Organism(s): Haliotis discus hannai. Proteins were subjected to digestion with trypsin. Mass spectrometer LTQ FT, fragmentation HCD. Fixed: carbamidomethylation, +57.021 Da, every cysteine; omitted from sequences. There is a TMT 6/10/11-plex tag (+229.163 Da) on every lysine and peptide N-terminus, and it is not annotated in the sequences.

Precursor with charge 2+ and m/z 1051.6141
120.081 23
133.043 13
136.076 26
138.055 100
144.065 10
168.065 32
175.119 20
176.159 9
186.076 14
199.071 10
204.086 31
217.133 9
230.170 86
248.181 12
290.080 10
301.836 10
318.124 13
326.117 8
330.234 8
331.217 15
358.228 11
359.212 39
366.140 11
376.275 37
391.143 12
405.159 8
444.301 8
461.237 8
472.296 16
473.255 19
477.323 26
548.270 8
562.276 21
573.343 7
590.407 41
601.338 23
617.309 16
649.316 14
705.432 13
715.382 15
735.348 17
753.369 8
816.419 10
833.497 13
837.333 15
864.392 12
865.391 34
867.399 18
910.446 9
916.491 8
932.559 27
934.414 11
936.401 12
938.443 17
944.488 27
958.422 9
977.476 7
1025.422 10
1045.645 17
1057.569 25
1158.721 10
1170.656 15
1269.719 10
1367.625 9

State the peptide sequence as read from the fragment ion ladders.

With a charge of 2+, the precursor at m/z 1051.6141 amounts to 2101.214 Da as a neutral molecule.

y series from the C-terminal end, starting value H2O + H+ (19.018):
y1 376.275: +357.257 = K(+229.16)
y2 477.323: +101.048 = T
y3 590.407: +113.084 = L/I
y4 705.432: +115.025 = D
y5 833.497: +128.065 = Q
y6 932.559: +99.062 = V
y7 1045.645: +113.086 = L/I
y8 1158.721: +113.076 = L/I
Mass difference, last y ion to MH+: 943.50 = residues left unassigned

b series, reading in from the N-terminus, initial value a proton (1.007):
b1 359.212: +358.205 = E with the terminal +229.16
b2 472.296: +113.084 = L/I
b3 601.338: +129.042 = E
b4 715.382: +114.044 = N
b6 944.488: +229.106 = a gap that may be Q + T (this step gives no order)
b7 1057.569: +113.081 = L/I
b8 1170.656: +113.087 = L/I
b9 1269.719: +99.063 = V

Putting the steps together: ELEN[gap 229.106]LLVQDLTK. This is not a full sequence. L = Leu or Ile.

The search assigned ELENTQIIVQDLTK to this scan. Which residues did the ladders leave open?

TQ accounts for the 229.106 gap (calc. 229.106).
Its calculated mass is 2101.204 Da, and the precursor gives 2101.214.

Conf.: high
Fragment matches: y1 at 376.275, y2 at 477.323, y3 at 590.407, y4 at 705.432, y5 at 833.497, y6 at 932.559, y7 at 1045.645, y8 at 1158.721, b1 at 359.212, b2 at 472.296, b3 at 601.338, b4 at 715.382, b6 at 944.488, b7 at 1057.569, b8 at 1170.656, b9 at 1269.719, a1 at 331.217, a2 at 444.301, a3 at 573.343, a6 at 916.491, intact tag at 230.170